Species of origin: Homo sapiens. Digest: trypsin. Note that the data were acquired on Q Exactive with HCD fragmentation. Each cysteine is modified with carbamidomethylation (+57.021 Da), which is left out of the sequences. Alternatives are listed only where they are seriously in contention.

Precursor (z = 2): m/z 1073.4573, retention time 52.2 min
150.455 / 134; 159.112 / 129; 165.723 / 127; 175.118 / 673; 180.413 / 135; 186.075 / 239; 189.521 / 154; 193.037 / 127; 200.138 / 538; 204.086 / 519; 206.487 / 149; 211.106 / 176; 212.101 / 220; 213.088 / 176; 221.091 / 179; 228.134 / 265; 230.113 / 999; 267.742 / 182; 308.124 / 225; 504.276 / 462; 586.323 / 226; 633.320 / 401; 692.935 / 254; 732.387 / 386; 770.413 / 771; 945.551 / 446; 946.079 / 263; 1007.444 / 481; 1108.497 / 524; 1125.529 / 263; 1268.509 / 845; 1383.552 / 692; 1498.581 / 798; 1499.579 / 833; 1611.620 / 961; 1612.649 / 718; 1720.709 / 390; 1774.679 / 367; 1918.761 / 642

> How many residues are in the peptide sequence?
A total of 18 residues.

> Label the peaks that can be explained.
175.118 = y1 +R, 504.276 = y4 +TID, 633.320 = y5 +E, 732.387 = y6 +V, 1007.444 = y8 +CD, 1108.497 = y9 +T, 1268.509 = y10 +C, 1383.552 = y11 +D, 1498.581 = y12 +D, 1918.761 = y16, 228.134 = b2 +QV, 211.106 = b2-17, 200.138 = a2, 221.091 = int(GY), 308.124 = int(SGY), 1499.579 = y12 M+1

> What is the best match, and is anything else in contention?
  QVSGYLDDCTCDVETIDR | high

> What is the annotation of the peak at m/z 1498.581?
The ion at m/z 1498.581 is y12, corresponding to the last 12 residues (DDCTCDVETIDR), charge 1+.

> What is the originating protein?
ERO1-like protein alpha (ERO1A, Q96HE7), residues 38 to 55.